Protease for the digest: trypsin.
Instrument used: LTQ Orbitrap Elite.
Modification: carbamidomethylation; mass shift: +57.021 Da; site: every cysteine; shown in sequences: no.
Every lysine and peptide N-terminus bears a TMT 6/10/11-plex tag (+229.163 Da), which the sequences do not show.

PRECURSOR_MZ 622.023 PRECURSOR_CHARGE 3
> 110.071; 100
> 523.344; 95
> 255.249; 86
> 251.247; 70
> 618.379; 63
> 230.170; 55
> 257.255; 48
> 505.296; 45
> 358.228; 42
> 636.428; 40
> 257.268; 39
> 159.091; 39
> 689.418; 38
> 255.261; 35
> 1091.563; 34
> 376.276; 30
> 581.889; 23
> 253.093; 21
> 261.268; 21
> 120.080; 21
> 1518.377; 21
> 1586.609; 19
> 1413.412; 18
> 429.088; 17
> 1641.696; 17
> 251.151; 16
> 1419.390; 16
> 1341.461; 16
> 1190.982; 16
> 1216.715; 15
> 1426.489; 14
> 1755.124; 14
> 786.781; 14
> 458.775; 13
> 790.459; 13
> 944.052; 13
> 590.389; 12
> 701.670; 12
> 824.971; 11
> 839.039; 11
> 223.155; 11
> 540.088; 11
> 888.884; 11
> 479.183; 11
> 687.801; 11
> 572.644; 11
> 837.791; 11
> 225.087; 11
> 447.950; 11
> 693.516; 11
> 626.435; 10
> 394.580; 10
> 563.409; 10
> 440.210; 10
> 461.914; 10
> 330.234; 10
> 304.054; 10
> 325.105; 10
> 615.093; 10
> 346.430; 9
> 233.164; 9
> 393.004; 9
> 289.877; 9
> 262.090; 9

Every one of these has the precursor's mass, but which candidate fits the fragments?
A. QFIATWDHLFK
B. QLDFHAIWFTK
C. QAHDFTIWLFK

Which one? A, QFIATWDHLFK. Matching b and y ions: 9 for A, 2 for B and 4 for C.

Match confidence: 0.99
Explained peaks: immonium H (110.071) | immonium F (120.080) | immonium W (159.091) | intact tag (230.170) | a1 (330.234) | b1 (358.228) | y1 (376.276) | b2 (505.296) | y2 (523.344) | a3 (590.389) | b3 (618.379) | y3 (636.428) | b4 (689.418) | b5 (790.459) | b7 (1091.563)